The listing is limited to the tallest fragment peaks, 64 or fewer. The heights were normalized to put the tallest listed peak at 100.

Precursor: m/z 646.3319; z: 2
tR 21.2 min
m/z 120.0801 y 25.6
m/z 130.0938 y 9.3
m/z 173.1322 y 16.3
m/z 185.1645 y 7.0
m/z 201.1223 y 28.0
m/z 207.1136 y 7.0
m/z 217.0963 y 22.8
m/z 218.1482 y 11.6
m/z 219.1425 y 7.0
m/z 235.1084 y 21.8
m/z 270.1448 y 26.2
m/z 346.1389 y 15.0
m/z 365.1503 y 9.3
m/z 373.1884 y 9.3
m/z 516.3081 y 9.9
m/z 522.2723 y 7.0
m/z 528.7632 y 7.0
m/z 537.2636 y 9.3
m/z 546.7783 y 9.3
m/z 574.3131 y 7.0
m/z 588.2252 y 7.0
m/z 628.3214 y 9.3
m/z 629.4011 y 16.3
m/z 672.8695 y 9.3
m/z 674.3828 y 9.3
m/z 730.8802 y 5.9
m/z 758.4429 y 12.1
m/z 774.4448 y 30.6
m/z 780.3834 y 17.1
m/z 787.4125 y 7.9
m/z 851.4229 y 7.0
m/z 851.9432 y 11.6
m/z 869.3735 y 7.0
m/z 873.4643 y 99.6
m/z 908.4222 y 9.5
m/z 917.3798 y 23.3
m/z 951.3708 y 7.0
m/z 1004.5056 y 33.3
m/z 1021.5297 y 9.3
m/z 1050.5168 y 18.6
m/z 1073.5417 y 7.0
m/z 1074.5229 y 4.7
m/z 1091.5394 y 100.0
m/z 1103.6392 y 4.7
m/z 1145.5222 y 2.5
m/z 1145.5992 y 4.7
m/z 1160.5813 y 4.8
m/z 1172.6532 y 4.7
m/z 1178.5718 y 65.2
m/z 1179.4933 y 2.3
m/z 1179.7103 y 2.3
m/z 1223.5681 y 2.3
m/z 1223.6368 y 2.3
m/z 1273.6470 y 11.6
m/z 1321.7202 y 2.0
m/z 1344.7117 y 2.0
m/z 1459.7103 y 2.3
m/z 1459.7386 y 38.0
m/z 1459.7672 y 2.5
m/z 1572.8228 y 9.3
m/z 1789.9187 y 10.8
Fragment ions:
218.1482 → y2 +AK
516.3081 → y5 +NAI
629.4011 → y6 +L
758.4429 → y7 +E
873.4643 → y8 +D
1004.5056 → y9 +M
1091.5394 → y10 +S
1178.5718 → y11 +S
201.1223 → b2 +IS
1074.5229 → b10
1073.5417 → y10-H2O
537.2636 → y10-H2O^2
1160.5813 → y11-H2O
270.1448 → b3-H2O
Hits:
1. ISSMDELNAIAK (0.99)
Molecular formula: C54H94N14O20S | Share of listed intensity explained: 47% | Cleavages seen: 8 of 11

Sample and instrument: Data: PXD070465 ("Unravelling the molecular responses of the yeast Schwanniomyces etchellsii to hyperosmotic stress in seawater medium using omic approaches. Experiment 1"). Sample details: organism: Schwanniomyces etchellsii; strain: CECT 11406; material: yeast cells. Proteolysis: trypsin. The spectra were recorded on TripleTOF 6600+.